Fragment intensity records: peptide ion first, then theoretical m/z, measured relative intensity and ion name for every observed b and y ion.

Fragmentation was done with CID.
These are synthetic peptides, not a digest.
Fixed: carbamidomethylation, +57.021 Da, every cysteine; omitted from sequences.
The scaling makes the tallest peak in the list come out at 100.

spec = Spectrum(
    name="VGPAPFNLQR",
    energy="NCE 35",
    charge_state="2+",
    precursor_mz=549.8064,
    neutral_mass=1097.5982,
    mz=np.array([157.097, 175.119, 254.150, 303.178, 325.187, 339.190, 387.716, 416.262, 422.240, 423.235, 471.761, 500.272, 530.305, 569.308, 677.373, 683.351, 774.426, 796.435, 845.463, 924.494, 942.516, 999.537]),
    I=np.array([1, 1, 4, 2, 16, 1, 11, 1, 1, 1, 100, 29, 2, 1, 2, 1, 83, 1, 3, 1, 3, 1]),
    label=["b(2)", "y(1)", "b(3)", "y(2)", "b(4)", "y(5)++", "y(6)++", "y(3)", "b(5)", "y(7)++", "y(8)++", "y(9)++", "y(4)", "b(6)", "y(5)", "b(7)", "y(6)", "b(8)", "y(7)", "b(9)", "y(8)", "y(9)"]
)

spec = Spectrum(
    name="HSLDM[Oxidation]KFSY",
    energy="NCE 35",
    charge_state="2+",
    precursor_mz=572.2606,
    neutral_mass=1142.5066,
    mz=np.array([182.081, 225.098, 227.108, 269.113, 338.182, 346.160, 364.673, 403.673, 416.182, 438.208, 453.209, 460.215, 481.724, 503.731, 544.277, 600.245, 691.312, 728.340, 806.339, 875.408, 919.423, 962.440, 1006.455]),
    I=np.array([13, 25, 1, 23, 6, 1, 2, 1, 9, 48, 47, 2, 100, 5, 8, 10, 36, 28, 11, 10, 28, 15, 21]),
    label=["y(1)", "b(2)", "b(4)++", "y(2)", "b(3)", "y(5)++", "b(6)++", "y(6)++", "y(3)", "b(7)++", "b(4)", "y(7)++", "b(8)++", "y(8)++", "y(4)", "b(5)", "y(5)", "b(6)", "y(6)", "b(7)", "y(7)", "b(8)", "y(8)"]
)

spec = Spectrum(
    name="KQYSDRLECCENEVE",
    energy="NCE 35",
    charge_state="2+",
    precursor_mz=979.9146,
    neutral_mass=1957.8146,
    mz=np.array([376.171, 420.224, 446.238, 490.214, 507.256, 619.257, 622.283, 669.277, 726.790, 735.311, 770.306, 778.384, 779.288, 792.333, 856.854, 891.468, 906.388, 915.867, 939.318, 1020.511, 1068.361, 1180.542, 1181.445, 1337.546, 1340.572, 1452.573, 1469.615, 1539.605, 1583.658, 1702.668, 1712.700, 1811.769, 1830.727]),
    I=np.array([1, 1, 1, 1, 1, 1, 9, 1, 3, 6, 2, 6, 7, 25, 68, 9, 100, 11, 5, 20, 1, 4, 2, 15, 2, 3, 9, 4, 2, 6, 1, 1, 1]),
    label=["y(3)", "b(3)", "b(7)++", "y(4)", "b(4)", "y(5)", "b(5)", "y(10)++", "y(11)++", "b(11)++", "y(12)++", "b(6)", "y(6)", "b(12)++", "b(13)++", "b(7)", "b(14)++", "y(14)++", "y(7)", "b(8)", "y(8)", "b(9)", "y(9)", "y(10)", "b(10)", "y(11)", "b(11)", "y(12)", "b(12)", "y(13)", "b(13)", "b(14)", "y(14)"]
)

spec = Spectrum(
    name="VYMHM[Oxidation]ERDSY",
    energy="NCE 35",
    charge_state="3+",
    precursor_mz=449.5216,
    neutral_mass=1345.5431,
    mz=np.array([182.081, 263.139, 266.123, 269.113, 335.146, 339.641, 384.140, 404.162, 408.663, 477.193, 482.212, 531.238, 539.726, 540.241, 542.713, 583.242, 624.245, 669.284, 678.274, 816.319, 953.378, 1084.419]),
    I=np.array([4, 11, 1, 2, 1, 1, 1, 1, 3, 6, 1, 1, 1, 1, 100, 13, 52, 1, 1, 2, 1, 1]),
    label=["y(1)", "b(2)", "b(4)++", "y(2)", "y(5)++", "b(5)++", "y(3)", "b(6)++", "y(6)++", "y(7)++", "b(7)++", "b(4)", "b(8)++", "y(4)", "y(8)++", "b(9)++", "y(9)++", "y(5)", "b(5)", "y(6)", "y(7)", "y(8)"]
)

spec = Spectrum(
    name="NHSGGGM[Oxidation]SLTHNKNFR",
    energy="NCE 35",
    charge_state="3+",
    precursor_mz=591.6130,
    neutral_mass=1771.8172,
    mz=np.array([175.119, 227.096, 252.109, 282.666, 322.187, 329.124, 339.141, 372.640, 396.163, 408.217, 436.230, 453.184, 458.741, 510.206, 515.283, 548.235, 558.799, 564.325, 605.257, 657.241, 660.828, 678.368, 689.338, 717.849, 744.273, 761.365, 799.860, 815.427, 829.894, 857.357, 916.475, 958.405, 1029.559, 1095.464, 1116.591]),
    I=np.array([1, 1, 17, 1, 5, 1, 4, 1, 1, 2, 2, 1, 2, 1, 3, 4, 20, 42, 1, 2, 2, 3, 4, 59, 2, 100, 1, 2, 1, 1, 2, 1, 1, 1, 1]),
    label=["y(1)", "b(5)++", "b(2)", "y(4)++", "y(2)", "b(7)++", "b(3)", "b(8)++", "b(4)", "y(6)++", "y(3)", "b(5)", "y(7)++", "b(6)", "y(8)++", "b(11)++", "y(9)++", "y(4)", "b(12)++", "b(7)", "y(11)++", "y(5)", "y(12)++", "y(13)++", "b(8)", "y(14)++", "b(15)++", "y(6)", "y(15)++", "b(9)", "y(7)", "b(10)", "y(8)", "b(11)", "y(9)"]
)

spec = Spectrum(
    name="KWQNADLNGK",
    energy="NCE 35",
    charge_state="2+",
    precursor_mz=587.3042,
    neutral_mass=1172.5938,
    mz=np.array([204.134, 309.166, 315.182, 318.177, 430.217, 431.261, 443.240, 514.251, 523.257, 546.288, 557.283, 617.325, 628.320, 731.368, 743.347, 856.431, 859.427, 970.474, 1027.496, 1045.506]),
    I=np.array([12, 2, 15, 11, 4, 58, 18, 14, 37, 41, 25, 27, 6, 41, 72, 14, 40, 12, 24, 100]),
    label=["y(2)", "y(6)++", "b(2)", "y(3)", "y(8)++", "y(4)", "b(3)", "b(9)++", "y(9)++", "y(5)", "b(4)", "y(6)", "b(5)", "y(7)", "b(6)", "b(7)", "y(8)", "b(8)", "b(9)", "y(9)"]
)

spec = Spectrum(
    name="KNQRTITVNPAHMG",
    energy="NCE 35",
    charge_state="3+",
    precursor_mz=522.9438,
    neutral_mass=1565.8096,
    mz=np.array([186.106, 207.080, 208.092, 243.145, 256.618, 264.156, 313.639, 314.680, 344.139, 363.174, 371.204, 371.222, 413.697, 415.176, 421.746, 470.239, 471.280, 512.229, 527.305, 576.828, 598.814, 612.346, 626.271, 628.353, 662.843, 680.876, 719.865, 725.340, 741.437, 826.388, 842.484, 939.472, 941.553, 1040.519, 1055.596, 1152.648, 1196.620, 1223.686]),
    I=np.array([1, 11, 1, 3, 3, 1, 3, 2, 14, 3, 8, 8, 9, 8, 8, 3, 16, 50, 1, 3, 10, 80, 17, 4, 12, 100, 96, 11, 4, 9, 4, 1, 2, 1, 1, 1, 1, 2]),
    label=["b(3)++", "y(2)", "y(4)++", "b(2)", "y(5)++", "b(4)++", "y(6)++", "b(5)++", "y(3)", "y(7)++", "b(3)", "b(6)++", "y(8)++", "y(4)", "b(7)++", "y(9)++", "b(8)++", "y(5)", "b(4)", "b(10)++", "y(11)++", "b(11)++", "y(6)", "b(5)", "y(12)++", "b(12)++", "y(13)++", "y(7)", "b(6)", "y(8)", "b(7)", "y(9)", "b(8)", "y(10)", "b(9)", "b(10)", "y(11)", "b(11)"]
)

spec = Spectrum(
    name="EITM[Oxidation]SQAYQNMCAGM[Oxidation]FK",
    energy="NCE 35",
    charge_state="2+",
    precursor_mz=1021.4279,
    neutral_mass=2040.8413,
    mz=np.array([294.181, 441.217, 491.217, 498.238, 551.728, 569.275, 578.249, 633.259, 706.308, 729.306, 776.323, 777.345, 849.841, 860.346, 900.365, 940.408, 956.907, 974.389, 1068.467, 1102.448, 1182.510, 1265.511, 1313.550, 1336.548, 1464.607, 1473.581, 1544.618, 1551.639, 1601.639, 1698.674, 1748.675, 1895.743]),
    I=np.array([4, 8, 3, 27, 1, 31, 4, 2, 15, 57, 9, 16, 10, 28, 80, 24, 2, 77, 12, 73, 11, 100, 18, 59, 11, 9, 19, 22, 2, 2, 7, 4]),
    label=["y(2)", "y(3)", "b(4)", "y(4)", "y(9)++", "y(5)", "b(5)", "y(10)++", "b(6)", "y(6)", "y(13)++", "b(7)", "y(14)++", "y(7)", "y(15)++", "b(8)", "y(16)++", "y(8)", "b(9)", "y(9)", "b(10)", "y(10)", "b(11)", "y(11)", "y(12)", "b(12)", "b(13)", "y(13)", "b(14)", "y(14)", "b(15)", "b(16)"]
)